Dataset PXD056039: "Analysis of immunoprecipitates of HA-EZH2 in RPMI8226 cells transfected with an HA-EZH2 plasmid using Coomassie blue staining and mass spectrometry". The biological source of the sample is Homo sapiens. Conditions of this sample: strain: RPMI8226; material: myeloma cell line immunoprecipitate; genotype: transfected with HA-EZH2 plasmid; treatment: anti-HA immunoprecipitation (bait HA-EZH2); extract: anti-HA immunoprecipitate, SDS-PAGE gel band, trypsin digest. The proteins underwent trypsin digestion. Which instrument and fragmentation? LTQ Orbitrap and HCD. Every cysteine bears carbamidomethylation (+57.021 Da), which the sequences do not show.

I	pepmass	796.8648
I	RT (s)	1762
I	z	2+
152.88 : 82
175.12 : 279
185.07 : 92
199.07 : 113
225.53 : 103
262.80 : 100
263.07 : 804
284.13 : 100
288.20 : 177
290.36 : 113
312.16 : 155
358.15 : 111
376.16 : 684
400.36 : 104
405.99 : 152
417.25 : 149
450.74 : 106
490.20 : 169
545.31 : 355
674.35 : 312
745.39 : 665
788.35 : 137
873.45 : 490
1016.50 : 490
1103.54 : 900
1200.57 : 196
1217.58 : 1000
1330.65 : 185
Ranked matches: {"M[Oxidation]DLNSE[Methyl]QAEQLER": "90%"}
Modifications: oxidation on M1 and methylation on E6
Formula: C63H105N19O27S
Theoretical neutral mass: 1591.7148 Da
Protein: Protein FAM98B (FAM98B, Q52LJ0)
Position in protein: 197-209
Organism: Homo sapiens
Precursor neutral mass: 1591.715 Da
Stretches of unproven order: M1-D2, L11-E12
Peak labels: 175.12 y1; 199.07 b2-64; 263.07 b2; 312.16 b3-64; 358.15 b3-18; 376.16 b3; 417.25 y3; 490.20 b4; 545.31 y4; 674.35 y5; 745.39 y6; 788.35 p-17(2+); 873.45 y7; 1016.50 y8; 1103.54 y9; 1217.58 y10